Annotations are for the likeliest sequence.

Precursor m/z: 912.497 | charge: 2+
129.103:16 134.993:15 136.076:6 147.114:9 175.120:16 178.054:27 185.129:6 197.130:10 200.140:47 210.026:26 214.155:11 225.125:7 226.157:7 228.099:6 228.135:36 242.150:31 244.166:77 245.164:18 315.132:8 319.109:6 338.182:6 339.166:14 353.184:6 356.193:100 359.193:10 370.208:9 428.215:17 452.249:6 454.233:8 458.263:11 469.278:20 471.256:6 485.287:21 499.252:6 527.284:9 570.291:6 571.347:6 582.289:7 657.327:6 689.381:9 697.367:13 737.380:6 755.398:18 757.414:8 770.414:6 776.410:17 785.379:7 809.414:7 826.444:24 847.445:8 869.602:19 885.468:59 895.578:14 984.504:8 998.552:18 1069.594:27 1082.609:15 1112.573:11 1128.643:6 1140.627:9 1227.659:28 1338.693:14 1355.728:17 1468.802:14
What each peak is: 147.114 = y1 +K | 244.166 = y2 +P | 359.193 = y3 +D | 458.263 = y4 +V | 571.347 = y5 +I | 757.414 = y7 +DA | 885.468 = y9 +GA | 998.552 = y10 +I | 1069.594 = y11 +A | 1140.627 = y12 +A | 1227.659 = y13 +S | 1355.728 = y14 +Q | 1468.802 = y15 +I | 228.135 = b2 +NI | 356.193 = b3 +Q | 469.278 = b4 +I | 755.398 = b7 +QSA | 826.444 = b8 +A | 129.103 = y1-18 | 226.157 = y2-18 | 1338.693 = y14-17 | 338.182 = b3-18 | 339.166 = b3-17 | 452.249 = b4-17 | 809.414 = b8-17 | 200.140 = a2 | 185.129 = AI internal | 214.155 = IQ-28 internal | 242.150 = IQ internal | 315.132 = GADA internal | 370.208 = QIQ internal
Ranking:
* NIQIQSAAIGADAIVDPK - 0.99
Chemical formula: C79H134N22O27 | Calculated monoisotopic mass: 1822.9789 Da | Explained intensity: 65% | Bonds covered: 14 of 17 | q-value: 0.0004 | From protein: Translation initiation factor eIF2B subunit gamma (GCD1, P09032) | Observed mass: 1822.979 Da

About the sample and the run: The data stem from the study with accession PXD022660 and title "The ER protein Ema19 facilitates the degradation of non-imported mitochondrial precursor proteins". The study's record names Chlamydomonas reinhardtii and Saccharomyces cerevisiae. Experimental condition: material: cell lysate; medium: full medium with 2% glucose; extract: GFP-Trap co-immunoprecipitation, on-bead tryptic digest. Digestion was done with trypsin. The instrument used was Q Exactive HF. Peaks come from MaxQuant's processed lists, in which most multiply charged fragments are given as 1+.